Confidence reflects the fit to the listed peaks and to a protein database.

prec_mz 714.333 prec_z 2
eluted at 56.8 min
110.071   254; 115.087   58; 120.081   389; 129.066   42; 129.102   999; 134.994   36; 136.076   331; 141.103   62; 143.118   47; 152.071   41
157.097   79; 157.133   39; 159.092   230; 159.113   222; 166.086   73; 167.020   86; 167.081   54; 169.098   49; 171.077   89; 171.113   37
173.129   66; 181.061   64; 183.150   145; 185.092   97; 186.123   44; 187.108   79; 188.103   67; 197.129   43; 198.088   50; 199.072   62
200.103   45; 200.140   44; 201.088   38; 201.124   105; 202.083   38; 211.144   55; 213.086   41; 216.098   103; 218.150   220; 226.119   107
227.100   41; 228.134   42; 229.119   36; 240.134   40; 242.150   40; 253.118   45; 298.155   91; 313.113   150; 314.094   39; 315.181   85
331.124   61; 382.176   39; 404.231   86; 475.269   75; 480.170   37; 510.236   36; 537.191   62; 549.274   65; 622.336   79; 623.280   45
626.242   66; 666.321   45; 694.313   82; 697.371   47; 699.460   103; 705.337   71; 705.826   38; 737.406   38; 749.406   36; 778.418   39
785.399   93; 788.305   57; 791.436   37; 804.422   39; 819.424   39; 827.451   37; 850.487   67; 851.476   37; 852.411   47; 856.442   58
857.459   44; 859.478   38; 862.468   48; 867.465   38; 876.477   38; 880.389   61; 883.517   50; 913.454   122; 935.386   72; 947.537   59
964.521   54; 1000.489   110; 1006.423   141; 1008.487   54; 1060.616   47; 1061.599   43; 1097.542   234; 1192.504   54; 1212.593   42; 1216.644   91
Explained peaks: 218.150: y2; 404.231: y3; 475.269: y4; 622.336: y5; 785.399: y6; 856.442: y7; 913.454: y8; 1000.489: y9; 1097.542: y10; 549.274: y10^2+; 216.098: b2; 331.124: b3; 200.140: y2-H2O; 201.124: y2-NH3; 198.088: b2-H2O; 199.072: b2-NH3; 313.113: b3-H2O; 314.094: b3-NH3; 626.242: b7-NH3; 935.386: b9-H2O; 1006.423: b10-H2O; 1192.504: b11-H2O; 188.103: a2; 705.337: parent-H2O^2+; 705.826: parent-NH3^2+; 382.176: internal AYF; 623.280: internal PSGAYF; 120.081: immonium F; 136.076: immonium Y; 159.092: immonium W
Assignment: QSDPSGAYFAWKA (confident, 99%)
Molecular formula: C66H90N16O20 | Monoisotopic mass: 1426.6517 Da | Intensity explained: 39% | Cleavages seen: 10 of 12 | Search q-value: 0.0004 | Source protein: Proteasome subunit alpha type-2 (PSMA2, P25787) | Location: 148-160

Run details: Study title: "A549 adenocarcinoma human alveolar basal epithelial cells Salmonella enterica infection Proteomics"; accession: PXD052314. Species in the dataset: Escherichia coli and Homo sapiens. A549 cells infected with Salmonella enterica; MAPP proteasome-peptide isolation, proteasome pull-down and whole-cell extract; trypsin digestion for shotgun; label-free LC-MS/MS on Orbitrap Exploris 480. Experimental condition: strain: A549; material: cells. These peptides were analyzed without prior protease digestion. Which instrument and fragmentation? Orbitrap Exploris 480 and HCD.